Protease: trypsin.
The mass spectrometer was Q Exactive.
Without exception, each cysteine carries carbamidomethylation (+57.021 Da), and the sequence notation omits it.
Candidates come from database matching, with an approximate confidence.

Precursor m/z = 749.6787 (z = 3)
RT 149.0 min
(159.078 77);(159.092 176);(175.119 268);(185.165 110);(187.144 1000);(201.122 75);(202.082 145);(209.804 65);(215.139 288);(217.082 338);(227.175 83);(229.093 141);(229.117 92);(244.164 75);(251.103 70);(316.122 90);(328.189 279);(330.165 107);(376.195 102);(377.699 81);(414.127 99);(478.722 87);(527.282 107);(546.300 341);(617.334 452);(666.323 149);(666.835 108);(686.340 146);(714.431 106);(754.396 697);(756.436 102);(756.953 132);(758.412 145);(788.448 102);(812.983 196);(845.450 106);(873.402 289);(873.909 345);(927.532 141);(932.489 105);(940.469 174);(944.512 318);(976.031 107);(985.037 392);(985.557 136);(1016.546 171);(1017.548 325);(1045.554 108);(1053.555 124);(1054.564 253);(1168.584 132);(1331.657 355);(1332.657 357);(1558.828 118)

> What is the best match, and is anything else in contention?
#1 ASNNDSNNVYDLWHAAVNSR, probability 99%

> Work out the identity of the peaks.
b2 159.078; immonium W 159.092; y1 175.119; internal-SNN 316.122; y3 376.195; y7++ 377.699; y9++ 527.282; y5 546.300; y6 617.334; y11++ 666.323; y7 754.396; y8 940.469; y9 1053.555; y10 1168.584; y11 1331.657; y11 M+1 1332.657

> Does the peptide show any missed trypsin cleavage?
No, none.